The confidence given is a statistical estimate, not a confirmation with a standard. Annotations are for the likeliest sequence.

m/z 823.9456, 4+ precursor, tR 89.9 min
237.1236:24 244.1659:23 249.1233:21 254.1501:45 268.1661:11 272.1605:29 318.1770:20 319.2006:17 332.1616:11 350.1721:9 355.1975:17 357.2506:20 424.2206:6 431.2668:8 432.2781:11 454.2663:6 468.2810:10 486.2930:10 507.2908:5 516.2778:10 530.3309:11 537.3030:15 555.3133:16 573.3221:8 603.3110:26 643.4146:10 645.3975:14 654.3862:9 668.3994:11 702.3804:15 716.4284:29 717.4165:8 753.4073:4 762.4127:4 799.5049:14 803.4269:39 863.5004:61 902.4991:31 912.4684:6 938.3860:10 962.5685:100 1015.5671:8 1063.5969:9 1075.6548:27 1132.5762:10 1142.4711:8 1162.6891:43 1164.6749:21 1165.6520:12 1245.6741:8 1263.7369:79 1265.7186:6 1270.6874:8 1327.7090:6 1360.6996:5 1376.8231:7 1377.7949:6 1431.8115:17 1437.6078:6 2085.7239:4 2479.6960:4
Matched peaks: 249.12 b2, 254.15 internal AVT-H2O, 268.17 internal PAV, 272.16 internal AVT, 318.18 y3, 332.16 b3-H2O, 350.17 b3, 355.20 internal EKP, 431.27 y4, 454.27 internal KPEV, 530.33 y5, 643.41 y6, 799.50 y7, 962.57 y8, 1132.58 b10, 1164.67 y10, 1245.67 b11, 1263.74 y11, 1360.70 b12, 1431.81 y13
Putative peptide: TFTVTEKPEVIDASELTPAVTTYK(+27.99)LVINGK 90%
Elemental formula: C149H242N34O49 | Monoisotopic mass: 3291.7490 Da | Bonds covered: 14 of 29 | Source protein: Immunoglobulin G-binding protein G (spg, P06654) | Protein positions: 277-306 | Protein's organism: Streptococcus sp. | Order not shown by the fragments: T1-F2, V4-V10, A13-T17, P18-A19, N28-K30

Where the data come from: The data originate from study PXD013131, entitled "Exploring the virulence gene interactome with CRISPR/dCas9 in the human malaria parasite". Sample from Plasmodium falciparum 3D7. Sample conditions: strain: 3D7. Enzymatic digestion was performed using trypsin. Instrument and fragmentation method: Q Exactive HF-X, HCD.